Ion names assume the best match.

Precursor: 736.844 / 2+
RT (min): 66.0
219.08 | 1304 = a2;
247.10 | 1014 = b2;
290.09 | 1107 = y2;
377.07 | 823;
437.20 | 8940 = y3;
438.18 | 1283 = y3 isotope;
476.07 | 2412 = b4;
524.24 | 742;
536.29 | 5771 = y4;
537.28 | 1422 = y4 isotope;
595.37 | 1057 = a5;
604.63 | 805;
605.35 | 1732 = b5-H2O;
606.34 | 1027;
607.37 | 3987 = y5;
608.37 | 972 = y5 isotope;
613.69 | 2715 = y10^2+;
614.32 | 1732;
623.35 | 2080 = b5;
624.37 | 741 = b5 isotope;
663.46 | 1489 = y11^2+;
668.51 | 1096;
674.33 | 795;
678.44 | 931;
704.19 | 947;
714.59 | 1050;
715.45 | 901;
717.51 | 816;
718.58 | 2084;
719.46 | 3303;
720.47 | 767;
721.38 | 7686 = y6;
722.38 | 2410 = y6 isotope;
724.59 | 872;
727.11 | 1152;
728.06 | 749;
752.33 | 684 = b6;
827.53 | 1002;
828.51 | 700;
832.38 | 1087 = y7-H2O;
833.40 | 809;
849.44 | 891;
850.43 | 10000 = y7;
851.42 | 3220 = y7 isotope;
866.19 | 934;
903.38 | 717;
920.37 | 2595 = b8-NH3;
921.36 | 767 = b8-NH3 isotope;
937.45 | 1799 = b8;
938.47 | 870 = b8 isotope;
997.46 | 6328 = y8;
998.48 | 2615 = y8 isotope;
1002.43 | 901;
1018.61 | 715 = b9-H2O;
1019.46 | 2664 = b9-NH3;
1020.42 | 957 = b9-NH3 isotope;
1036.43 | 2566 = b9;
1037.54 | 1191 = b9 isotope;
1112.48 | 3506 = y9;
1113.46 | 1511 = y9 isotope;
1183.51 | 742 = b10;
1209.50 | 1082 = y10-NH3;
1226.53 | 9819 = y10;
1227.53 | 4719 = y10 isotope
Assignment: FVNDFENAVFDR (prob. 0.99)
Mods: none | Calculated monoisotopic mass: 1471.6732 Da | Explained intensity: 80% | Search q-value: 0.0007 | Precursor neutral mass: 1471.673 Da | Stretches of unproven order: D11-R12

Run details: Peptides were produced with trypsin as the protease. The instrument was LTQ Orbitrap Velos, and the fragmentation method was CID. MS2 resolution: low (0.5 m/z tolerance).